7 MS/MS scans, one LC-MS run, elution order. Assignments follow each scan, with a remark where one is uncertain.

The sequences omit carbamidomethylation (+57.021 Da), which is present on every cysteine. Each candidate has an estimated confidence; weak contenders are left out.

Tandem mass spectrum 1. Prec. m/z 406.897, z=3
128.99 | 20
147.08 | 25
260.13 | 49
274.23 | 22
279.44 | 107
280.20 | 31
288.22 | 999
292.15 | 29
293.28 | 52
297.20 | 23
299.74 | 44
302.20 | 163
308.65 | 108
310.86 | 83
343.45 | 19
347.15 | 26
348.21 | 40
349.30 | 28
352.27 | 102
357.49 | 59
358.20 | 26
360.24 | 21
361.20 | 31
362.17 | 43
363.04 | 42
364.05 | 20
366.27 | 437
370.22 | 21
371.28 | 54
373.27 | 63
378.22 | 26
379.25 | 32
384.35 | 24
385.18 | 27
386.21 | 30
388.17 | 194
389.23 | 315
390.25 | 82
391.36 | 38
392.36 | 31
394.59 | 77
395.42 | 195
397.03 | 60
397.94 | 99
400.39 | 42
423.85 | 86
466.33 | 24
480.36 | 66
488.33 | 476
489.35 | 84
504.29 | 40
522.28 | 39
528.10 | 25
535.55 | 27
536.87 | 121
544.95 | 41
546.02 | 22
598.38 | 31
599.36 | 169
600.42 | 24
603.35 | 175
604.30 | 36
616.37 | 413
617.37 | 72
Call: KYE(-h2o)TVQDILK
Reliability: likely, 75%
Close rivals: KYET(-h2o)VQDILK, unlikely, 15%
Protein: DNA topoisomerase 2-beta (TOP2B, Q02880)
Peak labels under the best match: 147.08 [y1], 260.13 [y2], 292.15 [b2], 302.20 [b5^2], 308.65 [y5^2], 366.27 [b6^2], 373.27 [y3], 423.85 [b7^2], 488.33 [y4], 489.35 [y4 13C], 504.29 [b4], 536.87 [b9^2 or y9-H2O^2], 599.36 [y5-NH3], 600.42 [y5-NH3 13C], 603.35 [b5], 604.30 [b5 13C], 616.37 [y5], 617.37 [y5 13C]

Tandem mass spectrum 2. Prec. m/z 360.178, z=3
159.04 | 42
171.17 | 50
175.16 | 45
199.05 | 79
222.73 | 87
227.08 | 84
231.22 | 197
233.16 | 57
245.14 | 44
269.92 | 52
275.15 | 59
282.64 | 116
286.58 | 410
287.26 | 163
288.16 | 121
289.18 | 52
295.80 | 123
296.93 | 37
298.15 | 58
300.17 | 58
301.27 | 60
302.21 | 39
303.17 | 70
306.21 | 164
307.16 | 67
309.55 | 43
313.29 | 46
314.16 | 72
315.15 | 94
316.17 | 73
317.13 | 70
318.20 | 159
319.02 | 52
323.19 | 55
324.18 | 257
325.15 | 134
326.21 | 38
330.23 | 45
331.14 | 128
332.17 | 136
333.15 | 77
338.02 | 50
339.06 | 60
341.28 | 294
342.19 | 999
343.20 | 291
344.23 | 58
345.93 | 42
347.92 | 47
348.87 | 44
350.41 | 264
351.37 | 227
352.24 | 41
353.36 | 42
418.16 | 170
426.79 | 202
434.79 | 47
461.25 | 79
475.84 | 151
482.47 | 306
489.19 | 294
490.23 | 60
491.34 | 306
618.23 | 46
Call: PEFDEWKK
Reliability: confident, 99%
Elemental formula: C51H71N11O15 | Protein: DNA topoisomerase 2-beta (TOP2B, Q02880)
Peak labels: 159.04 [imm. W], 227.08 [b2], 231.22 [y3^2], 275.15 [y2], 295.80 [y4^2], 426.79 [y6^2], 461.25 [y3], 482.47 [y7-H2O^2], 489.19 [b4], 490.23 [b4 13C], 491.34 [y7^2], 618.23 [b5]

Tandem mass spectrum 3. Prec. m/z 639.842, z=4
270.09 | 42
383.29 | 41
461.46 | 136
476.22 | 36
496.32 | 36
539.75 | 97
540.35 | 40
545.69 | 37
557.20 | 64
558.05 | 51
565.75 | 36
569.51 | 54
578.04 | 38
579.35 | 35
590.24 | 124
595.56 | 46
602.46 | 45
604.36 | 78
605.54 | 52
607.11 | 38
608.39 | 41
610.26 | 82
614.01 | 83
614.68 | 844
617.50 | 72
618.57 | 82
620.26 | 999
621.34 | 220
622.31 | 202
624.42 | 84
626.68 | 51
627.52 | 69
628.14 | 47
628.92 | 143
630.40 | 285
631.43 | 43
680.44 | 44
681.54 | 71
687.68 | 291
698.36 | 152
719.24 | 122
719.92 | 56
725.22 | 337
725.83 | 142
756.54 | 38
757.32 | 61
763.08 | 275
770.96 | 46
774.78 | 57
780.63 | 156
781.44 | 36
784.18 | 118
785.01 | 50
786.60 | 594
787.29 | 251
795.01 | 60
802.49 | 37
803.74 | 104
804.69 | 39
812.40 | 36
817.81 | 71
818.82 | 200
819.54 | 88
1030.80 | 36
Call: TPALISDYKEYHTDTTVKFVVK isolated at M+1
Reliability: confident, 99%
Elemental formula: C118H183N27O36 | Protein: DNA topoisomerase 2-beta (TOP2B, Q02880)
Peak labels: 270.09 [b3], 383.29 [b4], 461.46 [y8^2], 496.32 [b5], 620.26 [y5], 621.34 [y5 13C], 628.92 [y11-H2O^2], 698.36 [b7], 719.24 [y6 or y12^2], 725.22 [y18^3], 784.18 [y13^2], 786.60 [y20^3], 802.49 [y7-H2O], 803.74 [b21^3], 817.81 [b14^2], 818.82 [y21^3]

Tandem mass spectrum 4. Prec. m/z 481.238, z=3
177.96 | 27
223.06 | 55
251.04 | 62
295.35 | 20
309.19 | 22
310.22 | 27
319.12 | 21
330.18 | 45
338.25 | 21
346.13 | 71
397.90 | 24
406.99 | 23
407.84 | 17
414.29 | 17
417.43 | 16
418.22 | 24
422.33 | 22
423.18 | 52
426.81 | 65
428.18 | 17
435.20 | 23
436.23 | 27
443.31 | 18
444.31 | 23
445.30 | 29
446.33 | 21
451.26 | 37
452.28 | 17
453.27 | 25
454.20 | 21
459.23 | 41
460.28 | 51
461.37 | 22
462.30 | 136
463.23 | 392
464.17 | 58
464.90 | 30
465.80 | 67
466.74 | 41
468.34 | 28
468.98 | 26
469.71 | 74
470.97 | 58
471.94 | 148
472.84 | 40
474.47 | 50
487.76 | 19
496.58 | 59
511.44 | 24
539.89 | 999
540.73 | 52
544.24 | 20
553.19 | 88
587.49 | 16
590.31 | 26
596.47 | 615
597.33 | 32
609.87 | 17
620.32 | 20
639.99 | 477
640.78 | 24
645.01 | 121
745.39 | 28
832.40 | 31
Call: YSIPEFDEWKK
Reliability: confident, 99%
Elemental formula: C69H96N14O20 | Protein: DNA topoisomerase 2-beta (TOP2B, Q02880)
Peak labels: 223.06 [a2], 251.04 [b2], 539.89 [y8^2], 596.47 [y9^2], 639.99 [y10^2]

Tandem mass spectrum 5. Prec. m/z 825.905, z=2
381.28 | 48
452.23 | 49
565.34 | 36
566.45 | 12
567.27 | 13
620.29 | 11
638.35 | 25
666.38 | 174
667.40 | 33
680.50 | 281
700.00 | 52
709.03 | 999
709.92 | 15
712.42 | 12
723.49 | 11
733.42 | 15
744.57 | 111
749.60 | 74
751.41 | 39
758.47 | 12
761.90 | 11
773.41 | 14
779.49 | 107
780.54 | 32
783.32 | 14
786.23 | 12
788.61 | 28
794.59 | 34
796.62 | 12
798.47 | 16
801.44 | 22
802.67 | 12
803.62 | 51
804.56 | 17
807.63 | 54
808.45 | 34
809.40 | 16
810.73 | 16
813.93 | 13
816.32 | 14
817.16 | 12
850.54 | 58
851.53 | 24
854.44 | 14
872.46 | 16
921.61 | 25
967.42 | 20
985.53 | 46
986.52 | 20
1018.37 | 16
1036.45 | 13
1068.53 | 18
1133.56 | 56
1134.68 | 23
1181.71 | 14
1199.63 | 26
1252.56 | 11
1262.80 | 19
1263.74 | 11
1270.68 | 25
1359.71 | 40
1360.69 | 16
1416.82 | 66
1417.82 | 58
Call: YAGPED(-h2o)DAAITLAFSK
Reliability: possible, 55%
Close rivals: YAGPEDD(-h2o)AAITLAFSK, unlikely, 30%
Protein: DNA topoisomerase 2-beta (TOP2B, Q02880)
Peak labels under the best match: 381.28 [y3], 452.23 [y4], 565.34 [y5], 566.45 [y5 13C], 666.38 [y6], 667.40 [y6 13C], 680.50 [y13^2], 700.00 [y14-H2O^2], 709.03 [y14^2], 744.57 [y15^2], 779.49 [y7], 780.54 [y7 13C], 801.44 [b8], 850.54 [y8], 851.53 [y8 13C], 921.61 [y9], 967.42 [b10-H2O], 985.53 [b10], 986.52 [b10 13C], 1133.56 [y11], 1134.68 [y11 13C], 1199.63 [b12], 1270.68 [b13], 1359.71 [y13], 1360.69 [y13 13C], 1416.82 [y14]

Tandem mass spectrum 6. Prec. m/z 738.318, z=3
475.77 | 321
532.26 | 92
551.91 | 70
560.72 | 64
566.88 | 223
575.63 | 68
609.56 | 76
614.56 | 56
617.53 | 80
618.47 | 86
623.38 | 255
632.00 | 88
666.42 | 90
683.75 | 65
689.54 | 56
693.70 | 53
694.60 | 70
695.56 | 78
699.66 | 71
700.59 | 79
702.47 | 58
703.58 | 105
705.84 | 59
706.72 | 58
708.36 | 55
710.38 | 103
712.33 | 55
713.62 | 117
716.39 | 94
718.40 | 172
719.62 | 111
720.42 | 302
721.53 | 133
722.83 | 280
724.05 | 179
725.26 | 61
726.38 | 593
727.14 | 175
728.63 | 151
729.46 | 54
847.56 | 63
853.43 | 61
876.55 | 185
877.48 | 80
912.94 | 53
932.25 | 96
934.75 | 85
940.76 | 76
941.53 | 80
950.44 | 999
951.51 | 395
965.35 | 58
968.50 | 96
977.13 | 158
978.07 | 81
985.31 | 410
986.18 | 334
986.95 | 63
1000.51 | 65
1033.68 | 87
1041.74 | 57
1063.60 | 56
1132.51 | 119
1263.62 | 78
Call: none found

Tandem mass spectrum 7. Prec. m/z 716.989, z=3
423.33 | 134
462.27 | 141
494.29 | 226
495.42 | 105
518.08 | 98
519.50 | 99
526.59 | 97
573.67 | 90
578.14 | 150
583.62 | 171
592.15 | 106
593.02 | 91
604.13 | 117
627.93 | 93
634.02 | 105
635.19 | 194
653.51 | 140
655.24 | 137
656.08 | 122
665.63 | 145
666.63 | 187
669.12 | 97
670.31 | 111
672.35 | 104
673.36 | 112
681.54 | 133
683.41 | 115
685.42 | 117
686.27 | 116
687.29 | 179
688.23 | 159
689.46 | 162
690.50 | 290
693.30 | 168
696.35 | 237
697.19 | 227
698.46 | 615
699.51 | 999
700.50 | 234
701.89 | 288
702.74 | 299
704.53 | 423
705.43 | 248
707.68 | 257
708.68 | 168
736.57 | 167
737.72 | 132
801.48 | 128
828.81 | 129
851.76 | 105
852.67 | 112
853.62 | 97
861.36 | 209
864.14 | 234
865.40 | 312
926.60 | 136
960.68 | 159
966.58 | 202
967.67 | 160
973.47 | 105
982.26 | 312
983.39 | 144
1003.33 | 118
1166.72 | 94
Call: ADLEMQIESLTEELAYLK, carrying an iron(III) ion in place of three protons (+52.911 Da) at an undetermined site
Reliability: probable, 90%
Protein: Keratin, type I cytoskeletal 10 (KRT10, P13645)
Peak labels: 423.33 [y3], 494.29 [y4], 670.31 [b6-H2O], 698.46 [b12-H2O^2], 736.57 [y6], 801.48 [b7], 864.14 [b15^2], 865.40 [y7], 966.58 [y8], 982.26 [y16^2], 1166.72 [y10]

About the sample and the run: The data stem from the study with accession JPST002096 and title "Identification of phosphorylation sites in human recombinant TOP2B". Species: Homo sapiens. The enzyme used for digestion was trypsin. MS2 fragmentation method: CID. Low-resolution MS/MS; allow 0.5 m/z on fragment masses.